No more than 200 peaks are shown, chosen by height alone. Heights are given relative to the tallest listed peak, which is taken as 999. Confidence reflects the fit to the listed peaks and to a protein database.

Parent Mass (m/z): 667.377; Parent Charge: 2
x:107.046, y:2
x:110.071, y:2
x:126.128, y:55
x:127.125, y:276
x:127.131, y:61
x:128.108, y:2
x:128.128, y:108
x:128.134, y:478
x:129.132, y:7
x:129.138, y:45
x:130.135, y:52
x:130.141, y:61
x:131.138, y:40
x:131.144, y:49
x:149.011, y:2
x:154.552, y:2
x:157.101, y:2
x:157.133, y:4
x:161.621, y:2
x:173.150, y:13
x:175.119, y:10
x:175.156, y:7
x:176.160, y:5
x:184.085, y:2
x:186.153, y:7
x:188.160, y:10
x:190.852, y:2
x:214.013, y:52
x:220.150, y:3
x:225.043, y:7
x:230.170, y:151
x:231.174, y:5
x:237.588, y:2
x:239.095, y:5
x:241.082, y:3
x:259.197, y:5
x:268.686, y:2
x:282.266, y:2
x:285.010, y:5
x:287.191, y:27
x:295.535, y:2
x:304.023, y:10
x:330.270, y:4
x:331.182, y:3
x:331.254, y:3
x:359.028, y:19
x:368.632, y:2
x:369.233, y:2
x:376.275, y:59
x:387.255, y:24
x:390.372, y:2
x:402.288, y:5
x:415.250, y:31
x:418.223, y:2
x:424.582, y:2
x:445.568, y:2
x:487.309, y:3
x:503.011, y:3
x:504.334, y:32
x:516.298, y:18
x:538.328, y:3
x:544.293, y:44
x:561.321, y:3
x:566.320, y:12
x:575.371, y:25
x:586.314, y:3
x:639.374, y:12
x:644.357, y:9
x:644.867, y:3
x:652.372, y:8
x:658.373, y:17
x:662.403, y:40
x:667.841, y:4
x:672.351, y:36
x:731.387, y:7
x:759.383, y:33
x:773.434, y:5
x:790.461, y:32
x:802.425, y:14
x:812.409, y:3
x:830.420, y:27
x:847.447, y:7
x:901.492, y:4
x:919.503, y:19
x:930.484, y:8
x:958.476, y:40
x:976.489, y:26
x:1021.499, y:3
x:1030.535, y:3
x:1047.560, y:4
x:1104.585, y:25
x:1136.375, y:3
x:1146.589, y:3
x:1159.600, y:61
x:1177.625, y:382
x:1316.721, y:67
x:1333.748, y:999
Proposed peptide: [TMT6plex]-GQEQSAQK[TMT6plex] (99%)
Elemental formula: C50[13C]8H98N14[15N]2O19
Calculated monoisotopic mass: 1332.7403 Da
Matched intensity: 78%
Cleavages seen: 7 of 7
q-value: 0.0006
Source protein: SEC23-interacting protein (SEC23IP, Q9Y6Y8)
Protein positions: 724-731
Protein's organism: Homo sapiens
Residues the ladder does not order: none
Annotated peaks:
1333.748 → parent
128.134 → reporter ion
127.125 → reporter ion
230.170 → cleaved tag
128.128 → reporter ion
127.131 → reporter ion
130.141 → reporter ion
376.275 → y1
126.128 → reporter ion
130.135 → reporter ion
131.144 → reporter ion
129.138 → reporter ion
544.293 → b3
662.403 → y4
958.476 → b7
131.138 → reporter ion
672.351 → b4
759.383 → b5
790.461 → y5
504.334 → y2
415.250 → b2
830.420 → b6
287.191 → b1
575.371 → y3
387.255 → a2
919.503 → y6
516.298 → a3
658.373 → parent-H2O(2+)
802.425 → a6
644.357 → a4
930.484 → a7
129.132 → reporter ion
731.387 → a5
773.434 → y5-NH3
259.197 → a1
231.174 → cleaved tag+i
901.492 → y6-H2O
1047.560 → y7
1030.535 → y7-NH3
812.409 → b6-H2O
487.309 → y2-NH3

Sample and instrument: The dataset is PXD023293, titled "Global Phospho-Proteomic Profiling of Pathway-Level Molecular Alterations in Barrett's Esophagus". The sample comes from Homo sapiens. Recorded for this sample: material: esophageal biopsy; multiplexed: Barrett's esophagus, paired adjacent normal and non-Barrett's control biopsies. enzyme=trypsin. Data were collected on Q Exactive HF-X. The peak lists were processed by MaxQuant, which moves fragments of known charge to their 1+ m/z.